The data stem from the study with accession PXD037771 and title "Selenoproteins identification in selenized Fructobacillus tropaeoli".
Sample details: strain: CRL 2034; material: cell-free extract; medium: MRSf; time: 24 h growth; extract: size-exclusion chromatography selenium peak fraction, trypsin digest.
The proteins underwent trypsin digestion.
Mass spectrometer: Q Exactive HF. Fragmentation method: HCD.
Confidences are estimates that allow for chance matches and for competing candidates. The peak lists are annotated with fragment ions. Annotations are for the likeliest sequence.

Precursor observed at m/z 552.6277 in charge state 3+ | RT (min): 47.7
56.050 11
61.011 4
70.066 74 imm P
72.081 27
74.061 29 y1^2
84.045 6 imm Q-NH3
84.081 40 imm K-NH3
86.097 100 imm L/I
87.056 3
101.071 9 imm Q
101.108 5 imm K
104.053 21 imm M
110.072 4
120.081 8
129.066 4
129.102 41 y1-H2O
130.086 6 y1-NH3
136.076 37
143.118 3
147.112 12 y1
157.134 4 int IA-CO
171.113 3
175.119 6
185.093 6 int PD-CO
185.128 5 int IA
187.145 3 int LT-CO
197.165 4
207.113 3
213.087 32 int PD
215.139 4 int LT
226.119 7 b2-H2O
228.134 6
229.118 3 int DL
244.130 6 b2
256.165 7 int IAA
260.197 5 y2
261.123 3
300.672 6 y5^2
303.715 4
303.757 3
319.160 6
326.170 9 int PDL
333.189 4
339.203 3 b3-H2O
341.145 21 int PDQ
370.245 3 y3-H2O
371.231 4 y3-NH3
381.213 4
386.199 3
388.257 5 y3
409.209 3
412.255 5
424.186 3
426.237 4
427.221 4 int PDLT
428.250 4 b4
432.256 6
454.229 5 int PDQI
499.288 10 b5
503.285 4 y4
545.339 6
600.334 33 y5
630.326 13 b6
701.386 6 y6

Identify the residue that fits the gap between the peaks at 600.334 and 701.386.
That is a gap of 101.052, so it matches threonine (T) (residue mass 101.048).

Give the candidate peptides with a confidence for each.
DKIAAMPDLTPDQIK 0.99
Likely interfering peptide: AGVIAINQSNAALVSAR (3+, m/z 552.31): b2 129.066, y1 175.119, b3 228.134, y3 333.189, b5 412.255, y4 432.256, y5 545.339